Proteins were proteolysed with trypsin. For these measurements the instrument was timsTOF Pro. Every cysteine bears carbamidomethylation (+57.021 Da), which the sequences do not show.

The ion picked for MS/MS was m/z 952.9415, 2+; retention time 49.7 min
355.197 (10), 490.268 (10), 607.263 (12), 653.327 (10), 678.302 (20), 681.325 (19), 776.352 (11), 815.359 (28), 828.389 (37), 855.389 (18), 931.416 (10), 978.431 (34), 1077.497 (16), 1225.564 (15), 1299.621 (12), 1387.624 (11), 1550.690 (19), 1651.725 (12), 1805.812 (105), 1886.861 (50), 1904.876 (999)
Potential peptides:
  VPGTYYFVYHASSEER (99%)
Monoisotopic mass: 1903.8741 Da
Precursor error: -3.0 ppm
Intensity explained: 91%
Cleavages seen: 10 of 15
Precursor neutral mass: 1903.868 Da
Peak annotations:
355.197 10 b4
490.268 10 none
607.263 12 y5
653.327 10 a6
678.302 20 y6
681.325 19 b6
776.352 11 none
815.359 28 y7
828.389 37 b7
855.389 18 none
931.416 10 none
978.431 34 y8
1077.497 16 y9
1225.564 15 none
1299.621 12 none
1387.624 11 y11
1550.690 19 y12
1651.725 12 y13
1805.812 105 y15
1886.861 50 none
1904.876 999 parent